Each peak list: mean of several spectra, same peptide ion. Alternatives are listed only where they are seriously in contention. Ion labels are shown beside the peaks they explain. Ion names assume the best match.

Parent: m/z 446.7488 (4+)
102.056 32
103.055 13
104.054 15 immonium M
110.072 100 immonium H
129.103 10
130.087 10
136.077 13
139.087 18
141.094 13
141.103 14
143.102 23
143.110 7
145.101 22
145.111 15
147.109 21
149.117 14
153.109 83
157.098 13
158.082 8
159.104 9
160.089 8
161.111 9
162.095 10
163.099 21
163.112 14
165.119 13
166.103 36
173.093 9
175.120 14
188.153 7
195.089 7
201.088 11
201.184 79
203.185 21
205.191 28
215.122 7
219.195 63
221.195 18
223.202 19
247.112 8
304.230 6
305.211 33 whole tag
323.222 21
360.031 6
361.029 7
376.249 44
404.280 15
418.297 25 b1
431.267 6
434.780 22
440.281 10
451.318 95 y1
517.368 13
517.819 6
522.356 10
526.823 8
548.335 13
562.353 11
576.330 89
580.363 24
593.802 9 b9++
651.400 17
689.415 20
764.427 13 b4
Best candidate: (itraq8)-LMTNHGGGNFK(itraq8)
Match probability: 0.90
Calculated monoisotopic mass: 1782.9660 Da; Explained intensity: 21%; Backbone bonds with an ion: 4 of 10; Protein: Histidine--tRNA ligase (hisS, P60906); Position in protein: 360-370; Species: Escherichia coli; Stretches of unproven order: M2-N4, H5-N9

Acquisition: Sample: Escherichia coli. The fragmentation method was HCD.